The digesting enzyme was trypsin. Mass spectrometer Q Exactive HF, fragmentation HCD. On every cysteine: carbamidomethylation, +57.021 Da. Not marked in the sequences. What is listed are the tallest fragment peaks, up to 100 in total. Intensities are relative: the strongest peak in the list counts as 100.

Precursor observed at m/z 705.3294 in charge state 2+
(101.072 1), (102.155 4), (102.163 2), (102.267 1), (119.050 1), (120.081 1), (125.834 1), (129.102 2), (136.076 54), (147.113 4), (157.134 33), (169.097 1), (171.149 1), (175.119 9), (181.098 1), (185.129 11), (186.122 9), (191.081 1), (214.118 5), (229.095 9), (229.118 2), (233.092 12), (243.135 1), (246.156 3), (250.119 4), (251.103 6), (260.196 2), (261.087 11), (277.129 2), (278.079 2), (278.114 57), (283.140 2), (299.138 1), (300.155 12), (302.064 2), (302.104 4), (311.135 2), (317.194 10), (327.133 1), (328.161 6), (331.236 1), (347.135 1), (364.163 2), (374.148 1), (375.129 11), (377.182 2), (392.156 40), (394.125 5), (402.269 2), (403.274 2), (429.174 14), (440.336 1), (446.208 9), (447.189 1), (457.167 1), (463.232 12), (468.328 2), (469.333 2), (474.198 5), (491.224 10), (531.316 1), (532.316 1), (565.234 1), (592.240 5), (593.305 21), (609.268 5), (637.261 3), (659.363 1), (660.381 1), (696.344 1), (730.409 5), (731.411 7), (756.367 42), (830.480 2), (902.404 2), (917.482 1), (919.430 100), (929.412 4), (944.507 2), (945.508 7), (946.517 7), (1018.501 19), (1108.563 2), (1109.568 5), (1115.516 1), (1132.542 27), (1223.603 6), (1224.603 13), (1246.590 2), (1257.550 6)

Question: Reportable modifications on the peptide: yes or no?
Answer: No, there is none to report.

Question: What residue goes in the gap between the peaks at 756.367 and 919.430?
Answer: The separation is 163.063, consistent with tyrosine (Y) at residue mass 163.063.

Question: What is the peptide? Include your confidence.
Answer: {"YNNVYYFEAAR": 0.99}

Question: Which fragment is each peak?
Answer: 120.08 [imm(F)]; 136.08 [imm(Y)]; 175.12 [y1]; 186.12 [internal NV-CO]; 214.12 [internal NV]; 229.10 [internal NN]; 246.16 [y2]; 250.12 [a2]; 261.09 [b2-NH3]; 278.11 [b2]; 299.14 [internal YY-CO]; 317.19 [y3]; 327.13 [internal YY]; 328.16 [internal NNV]; 364.16 [a3]; 374.15 [b3-H2O]; 375.13 [b3-NH3]; 377.18 [internal NVY]; 392.16 [b3]; 463.23 [a4]; 474.20 [b4-NH3]; 491.22 [b4]; 593.31 [y5]; 637.26 [b5-NH3]; 756.37 [y6]; 902.40 [y7-NH3]; 919.43 [y7]; 1018.50 [y8]; 1115.52 [y9-NH3]; 1132.54 [y9]; 1246.59 [y10]
Likely co-fragmented peptide: AIDYDVAQEAALK [z=2] - 147.11 [y1]; 185.13 [b2]; 260.20 [y2]; 300.16 [b3]; 331.24 [y3]; 402.27 [y4]; 531.32 [y5]; 730.41 [y7]; 944.51 [y9]